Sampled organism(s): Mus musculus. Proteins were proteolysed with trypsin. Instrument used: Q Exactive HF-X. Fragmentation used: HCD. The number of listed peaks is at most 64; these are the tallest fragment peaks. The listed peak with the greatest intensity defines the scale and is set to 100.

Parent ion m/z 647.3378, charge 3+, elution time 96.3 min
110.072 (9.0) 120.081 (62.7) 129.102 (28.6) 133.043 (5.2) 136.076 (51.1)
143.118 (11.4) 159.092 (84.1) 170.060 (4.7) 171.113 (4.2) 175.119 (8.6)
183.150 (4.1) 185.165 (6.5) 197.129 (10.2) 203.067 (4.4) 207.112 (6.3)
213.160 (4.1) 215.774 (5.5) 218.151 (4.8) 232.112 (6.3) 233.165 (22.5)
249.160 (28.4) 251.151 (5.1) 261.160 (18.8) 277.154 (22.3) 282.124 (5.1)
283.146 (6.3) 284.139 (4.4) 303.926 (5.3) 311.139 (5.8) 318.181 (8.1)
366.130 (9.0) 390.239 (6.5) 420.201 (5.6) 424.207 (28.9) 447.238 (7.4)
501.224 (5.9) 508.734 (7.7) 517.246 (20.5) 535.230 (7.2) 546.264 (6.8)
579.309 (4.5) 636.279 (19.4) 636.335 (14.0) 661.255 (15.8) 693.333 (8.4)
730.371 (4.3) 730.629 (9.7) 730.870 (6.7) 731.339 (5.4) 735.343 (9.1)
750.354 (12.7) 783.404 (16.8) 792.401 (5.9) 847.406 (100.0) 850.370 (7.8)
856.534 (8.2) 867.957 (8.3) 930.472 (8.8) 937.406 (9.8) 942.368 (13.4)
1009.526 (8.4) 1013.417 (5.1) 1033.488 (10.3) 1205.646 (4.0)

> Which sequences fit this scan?
GLFIKPTVFSDVTDNMR - firm, 99%

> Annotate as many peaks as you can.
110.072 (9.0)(n/a) 120.081 (62.7)(F immonium) 129.102 (28.6)(n/a) 133.043 (5.2)(n/a) 136.076 (51.1)(n/a)
143.118 (11.4)(a2) 159.092 (84.1)(n/a) 170.060 (4.7)(n/a) 171.113 (4.2)(b2) 175.119 (8.6)(y1)
183.150 (4.1)(n/a) 185.165 (6.5)(n/a) 197.129 (10.2)(n/a) 203.067 (4.4)(n/a) 207.112 (6.3)(n/a)
213.160 (4.1)(n/a) 215.774 (5.5)(n/a) 218.151 (4.8)(n/a) 232.112 (6.3)(n/a) 233.165 (22.5)(n/a)
249.160 (28.4)(n/a) 251.151 (5.1)(n/a) 261.160 (18.8)(n/a) 277.154 (22.3)(n/a) 282.124 (5.1)(n/a)
283.146 (6.3)(n/a) 284.139 (4.4)(n/a) 303.926 (5.3)(n/a) 311.139 (5.8)(n/a) 318.181 (8.1)(b3)
366.130 (9.0)(n/a) 390.239 (6.5)(n/a) 420.201 (5.6)(y3) 424.207 (28.9)(n/a) 447.238 (7.4)(n/a)
501.224 (5.9)(n/a) 508.734 (7.7)(n/a) 517.246 (20.5)(n/a) 535.230 (7.2)(y4) 546.264 (6.8)(n/a)
579.309 (4.5)(n/a) 636.279 (19.4)(y5) 636.335 (14.0)(n/a) 661.255 (15.8)(n/a) 693.333 (8.4)(n/a)
730.371 (4.3)(n/a) 730.629 (9.7)(n/a) 730.870 (6.7)(n/a) 731.339 (5.4)(n/a) 735.343 (9.1)(y6)
750.354 (12.7)(n/a) 783.404 (16.8)(n/a) 792.401 (5.9)(n/a) 847.406 (100.0)(n/a) 850.370 (7.8)(y7)
856.534 (8.2)(b8) 867.957 (8.3)(n/a) 930.472 (8.8)(n/a) 937.406 (9.8)(y8) 942.368 (13.4)(n/a)
1009.526 (8.4)(n/a) 1013.417 (5.1)(n/a) 1033.488 (10.3)(n/a) 1205.646 (4.0)(b11)
Looks chimeric with: FLWPGFGENAR, 2+, precursor 647.32. Ions: 261.160 is b2; 447.238 is b3; 546.264 is y5; 693.333 is y6; 750.354 is y7; 847.406 is y8; 1033.488 is y9